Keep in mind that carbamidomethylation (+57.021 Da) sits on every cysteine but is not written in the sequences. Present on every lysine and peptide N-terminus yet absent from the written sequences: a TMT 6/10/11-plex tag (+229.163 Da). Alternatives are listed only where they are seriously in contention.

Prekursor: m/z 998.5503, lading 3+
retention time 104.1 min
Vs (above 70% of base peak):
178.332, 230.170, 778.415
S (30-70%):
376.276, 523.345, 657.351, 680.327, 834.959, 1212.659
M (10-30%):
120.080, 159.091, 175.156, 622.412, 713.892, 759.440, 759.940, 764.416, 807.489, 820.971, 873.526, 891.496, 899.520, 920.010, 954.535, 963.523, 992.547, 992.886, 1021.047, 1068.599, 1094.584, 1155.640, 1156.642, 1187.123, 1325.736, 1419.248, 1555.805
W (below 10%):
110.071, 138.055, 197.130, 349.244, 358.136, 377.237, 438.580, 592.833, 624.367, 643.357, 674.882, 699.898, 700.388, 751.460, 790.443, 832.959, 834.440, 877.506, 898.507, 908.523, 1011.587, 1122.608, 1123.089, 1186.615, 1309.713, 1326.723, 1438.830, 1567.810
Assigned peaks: 120.080 = immonium F; 230.170 = tag ion; 349.244 = a1; 376.276 = y1; 377.237 = b1; 523.345 = y2; 592.833 = b6(2+); 622.412 = y3; 657.351 = b7(2+); 680.327 = b4; 713.892 = b8(2+); 778.415 = b9(2+); 807.489 = y5; 834.959 = b10(2+); 891.496 = b11(2+); 920.010 = b12(2+); 954.535 = b13-18(2+); 963.523 = b13(2+); 992.547 = p-18(3+); 992.886 = p-17(3+); 1011.587 = y7; 1068.599 = y8; 1122.608 = b17(2+); 1155.640 = y9; 1156.642 = y9 iso1; 1186.615 = b18(2+); 1187.123 = b18(2+) iso1; 1212.659 = y10; 1309.713 = b20(2+); 1325.736 = y11; 1438.830 = y12; 1555.805 = b9
Best match: FGMDFKEIELIGSGGFGQVFK
Match confidence: almost certain
PTMs: only the fixed ones
Chemical formula: C132[13C]12H220N27[15N]3O36S
Calculated monoisotopic mass: 2992.6341 Da
Error: -1.7 ppm
Share of listed intensity explained: 67%
Backbone bonds with an ion: 16 of 20
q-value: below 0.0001
Taxon: Homo sapiens
Neutral mass: 2992.629 Da
Residues whose order the peaks leave open: G2-D4, F5-K6, G15-F16

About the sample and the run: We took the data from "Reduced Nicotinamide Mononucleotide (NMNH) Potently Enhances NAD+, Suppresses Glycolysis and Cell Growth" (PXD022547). Taxonomy: Homo sapiens. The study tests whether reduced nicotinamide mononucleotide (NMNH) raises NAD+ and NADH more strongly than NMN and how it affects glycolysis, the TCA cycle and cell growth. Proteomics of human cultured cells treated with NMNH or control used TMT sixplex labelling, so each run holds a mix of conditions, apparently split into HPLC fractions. The proteins were cleaved with trypsin. MS2 spectra: HCD, acquired on Orbitrap Fusion Lumos.